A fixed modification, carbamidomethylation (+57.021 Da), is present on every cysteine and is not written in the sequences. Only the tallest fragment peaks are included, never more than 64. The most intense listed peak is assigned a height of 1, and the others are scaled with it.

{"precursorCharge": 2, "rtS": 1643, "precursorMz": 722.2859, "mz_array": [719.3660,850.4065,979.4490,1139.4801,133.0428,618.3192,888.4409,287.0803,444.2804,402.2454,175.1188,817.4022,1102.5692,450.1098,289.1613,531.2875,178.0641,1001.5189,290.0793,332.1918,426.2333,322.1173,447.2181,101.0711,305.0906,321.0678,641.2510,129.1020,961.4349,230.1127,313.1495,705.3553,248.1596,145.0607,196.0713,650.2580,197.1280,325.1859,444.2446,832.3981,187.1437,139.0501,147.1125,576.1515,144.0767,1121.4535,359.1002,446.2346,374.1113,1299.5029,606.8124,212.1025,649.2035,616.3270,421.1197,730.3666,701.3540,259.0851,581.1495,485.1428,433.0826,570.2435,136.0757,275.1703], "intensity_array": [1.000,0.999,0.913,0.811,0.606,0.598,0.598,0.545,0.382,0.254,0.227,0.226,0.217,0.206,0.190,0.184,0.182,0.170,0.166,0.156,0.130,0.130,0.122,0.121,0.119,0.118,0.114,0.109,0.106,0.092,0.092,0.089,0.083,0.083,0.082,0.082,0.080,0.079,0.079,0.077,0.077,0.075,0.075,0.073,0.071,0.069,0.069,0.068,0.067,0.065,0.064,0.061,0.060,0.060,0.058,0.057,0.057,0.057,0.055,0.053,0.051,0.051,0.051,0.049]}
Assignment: GSCCEMTSELNR (very high)
PTMs: only the fixed ones | Monoisotopic mass: 1442.5588 Da | Matched intensity: 64% | Bond coverage: 10 of 11 | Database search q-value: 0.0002 | Protein: MAM and LDL-receptor class A domain-containing protein 1-like (LOC116295706, A0A6P8HVR9) | Measured neutral mass: 1442.557 Da | Order not shown by the fragments: G1-S2
Fragment annotation: 175.1188 is y1 | 289.1613 is y2 | 402.2454 is y3 | 531.2875 is y4 | 618.3192 is y5 | 719.3660 is y6 | 850.4065 is y7 | 979.4490 is y8 | 1139.4801 is y9 | 570.2435 is y9²⁺ | 1299.5029 is y10 | 650.2580 is y10²⁺ | 145.0607 is b2 | 305.0906 is b3 | 701.3540 is y6-H2O | 832.3981 is y7-H2O | 961.4349 is y8-H2O | 641.2510 is y10-H2O²⁺ | 287.0803 is b3-H2O | 576.1515 is b5-H2O | 290.0793 is internal CE | 321.0678 is internal CC | 421.1197 is internal CEM | 450.1098 is internal CCE | 581.1495 is internal CCEM | 133.0428 is Imm-C(cam)

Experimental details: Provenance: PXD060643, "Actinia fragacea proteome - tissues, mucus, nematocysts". Organism(s): Actinia fragacea. Experimental condition: material: nematocysts; extract: SDT buffer protein extract, trypsin digest. Proteolysis: trypsin. Mass spectrometer used: Q Exactive HF.